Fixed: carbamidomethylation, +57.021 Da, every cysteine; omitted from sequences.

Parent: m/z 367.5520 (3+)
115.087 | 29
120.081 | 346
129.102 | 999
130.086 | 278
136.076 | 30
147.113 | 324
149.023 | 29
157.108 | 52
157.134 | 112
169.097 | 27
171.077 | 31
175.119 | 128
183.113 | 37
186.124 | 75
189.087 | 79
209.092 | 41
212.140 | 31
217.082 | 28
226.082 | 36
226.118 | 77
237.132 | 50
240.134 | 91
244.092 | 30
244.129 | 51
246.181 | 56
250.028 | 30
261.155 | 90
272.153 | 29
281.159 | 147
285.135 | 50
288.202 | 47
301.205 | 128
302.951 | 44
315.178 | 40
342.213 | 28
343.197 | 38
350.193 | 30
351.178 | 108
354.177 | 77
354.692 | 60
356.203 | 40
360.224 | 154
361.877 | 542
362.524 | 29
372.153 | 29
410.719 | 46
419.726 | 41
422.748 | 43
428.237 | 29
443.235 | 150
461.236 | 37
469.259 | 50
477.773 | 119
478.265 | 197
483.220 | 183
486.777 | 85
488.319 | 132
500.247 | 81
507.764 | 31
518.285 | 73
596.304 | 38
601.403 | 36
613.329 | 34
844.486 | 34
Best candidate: KQNELKNVK
Assignment confidence: 99%
Modifications: none
Chemical formula: C47H85N15O15
Precursor mass error: -0.7 ppm
Explained intensity: 68%
Backbone bonds with an ion: 7 of 8
Protein match: DNA repair protein RAD50 (RAD50, Q92878)
Protein positions: 453-461
Taxon: Homo sapiens
Residues the ladder does not order: N3-E4
Peak assignments:
| m/z | ion |
|---|---|
| 120.08 | b2-H2O++ |
| 129.10 | y1-H2O |
| 130.09 | y1-NH3 |
| 147.11 | y1 |
| 226.08 | internal-NE-H2O |
| 240.13 | b2-NH3 |
| 244.09 | internal-NE |
| 246.18 | y2 |
| 301.21 | y5++ |
| 342.21 | y3-H2O |
| 343.20 | y3-NH3 |
| 354.18 | b3-NH3 |
| 360.22 | y3 |
| 361.88 | precursor-NH3+++ |
| 372.15 | internal-QNE |
| 419.73 | b7-NH3++ |
| 422.75 | y7++ |
| 428.24 | b7++ |
| 469.26 | b8-NH3++ |
| 477.77 | b8++ |
| 478.27 | y8-NH3++ |
| 483.22 | b4-NH3 |
| 486.78 | y8++ |
| 488.32 | y4 |
| 500.25 | b4 |
| 596.30 | b5-NH3 |
| 601.40 | y5 |
| 613.33 | b5 |
| 844.49 | y7 |

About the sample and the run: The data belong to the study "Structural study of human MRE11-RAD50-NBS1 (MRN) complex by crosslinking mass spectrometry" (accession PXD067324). The origin of the sample is Homo sapiens. MRN (Expi293F) with 80 bp dsDNA, ATP and ATM crosslinked with BS3, SDS-PAGE, in-gel trypsin digestion, C18 StageTips; EASY-nLC 1200 55 cm C18 column, Orbitrap Exploris 480 DDA top10, stepped HCD; xiSEARCH crosslink search. Recorded for this sample: material: purified recombinant MRN complex with ATM and DNA; strain: Expi293F (expression host); treatment: BS3 crosslinking with 80 bp dsDNA, ATP and ATM; extract: in-gel trypsin digest. Protein cleavage by trypsin. Instrument used: Orbitrap Exploris 480. Multiply charged fragments may be listed at their singly charged m/z, since the data were charge-deconvoluted.